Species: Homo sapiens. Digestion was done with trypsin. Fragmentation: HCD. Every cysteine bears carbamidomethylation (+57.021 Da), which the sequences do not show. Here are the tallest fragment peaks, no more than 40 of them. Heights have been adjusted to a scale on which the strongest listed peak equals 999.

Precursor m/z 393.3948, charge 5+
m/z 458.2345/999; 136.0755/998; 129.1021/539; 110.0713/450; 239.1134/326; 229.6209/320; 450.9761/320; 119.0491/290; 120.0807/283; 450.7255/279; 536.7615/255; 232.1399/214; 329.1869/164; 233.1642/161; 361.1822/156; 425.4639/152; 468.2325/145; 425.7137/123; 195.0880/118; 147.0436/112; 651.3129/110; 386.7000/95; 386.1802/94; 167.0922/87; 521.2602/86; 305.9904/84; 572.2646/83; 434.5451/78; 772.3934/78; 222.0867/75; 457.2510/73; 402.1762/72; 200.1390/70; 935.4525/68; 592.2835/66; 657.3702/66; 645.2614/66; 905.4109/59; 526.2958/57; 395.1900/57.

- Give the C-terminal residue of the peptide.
  Arginine, R.

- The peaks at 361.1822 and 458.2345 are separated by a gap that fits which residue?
  The interval measures 97.0523 and matches proline (P), residue mass 97.0528.

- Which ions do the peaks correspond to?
  immonium H = 110.07 | immonium F = 120.08 | immonium Y = 136.08 | AK internal = 200.14 | y4++ = 229.62 | y2 = 232.14 | TH internal = 239.11 | y6++ = 329.19 | y3 = 361.18 | THF internal = 386.18 | y7++ = 386.70 | b3 = 402.18 | y11+++ = 434.55 | y4 = 458.23 | y8++ = 468.23 | y13+++ = 521.26 | y9++ = 536.76 | y11++ = 651.31 | y6 = 657.37 | y7 = 772.39 | y8 = 935.45

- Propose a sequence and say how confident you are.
  YTHFLTQHYDAKPQ(deam)GR [0.99]

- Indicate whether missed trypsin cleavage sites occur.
  No missed cleavages.

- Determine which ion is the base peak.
  The signal at m/z 458.2345 is annotated y4: the last 4 residues (PQGR), charge 1+.